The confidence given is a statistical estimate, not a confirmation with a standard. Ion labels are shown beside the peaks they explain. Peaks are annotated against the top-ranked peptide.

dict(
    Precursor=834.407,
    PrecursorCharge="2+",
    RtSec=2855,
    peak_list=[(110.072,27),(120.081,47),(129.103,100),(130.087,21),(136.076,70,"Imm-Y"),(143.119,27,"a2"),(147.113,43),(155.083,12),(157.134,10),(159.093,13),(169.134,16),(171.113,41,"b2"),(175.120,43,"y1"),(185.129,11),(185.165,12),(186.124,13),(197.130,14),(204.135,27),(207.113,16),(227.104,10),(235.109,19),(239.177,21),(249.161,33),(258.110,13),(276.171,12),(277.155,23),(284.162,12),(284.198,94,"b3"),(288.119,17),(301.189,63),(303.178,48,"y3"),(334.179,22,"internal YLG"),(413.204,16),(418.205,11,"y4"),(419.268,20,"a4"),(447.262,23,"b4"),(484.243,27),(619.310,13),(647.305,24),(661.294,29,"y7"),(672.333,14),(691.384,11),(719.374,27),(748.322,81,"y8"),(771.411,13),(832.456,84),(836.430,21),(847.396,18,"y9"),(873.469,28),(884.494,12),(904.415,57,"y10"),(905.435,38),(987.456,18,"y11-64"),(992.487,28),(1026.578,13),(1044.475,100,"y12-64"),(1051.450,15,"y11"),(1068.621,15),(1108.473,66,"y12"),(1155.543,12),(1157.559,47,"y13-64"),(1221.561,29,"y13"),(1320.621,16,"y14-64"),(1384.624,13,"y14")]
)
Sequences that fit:
#1 GLLYLGM[Oxidation]GVSGGEDGAR, 0.99
Intensity explained: 47%
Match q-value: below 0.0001
Observed mass: 1666.799 Da
Residues the ladder does not order: G1-L2, G11-E13, G15-A16

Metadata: The enzyme used for digestion was trypsin. Precursors were fragmented using HCD.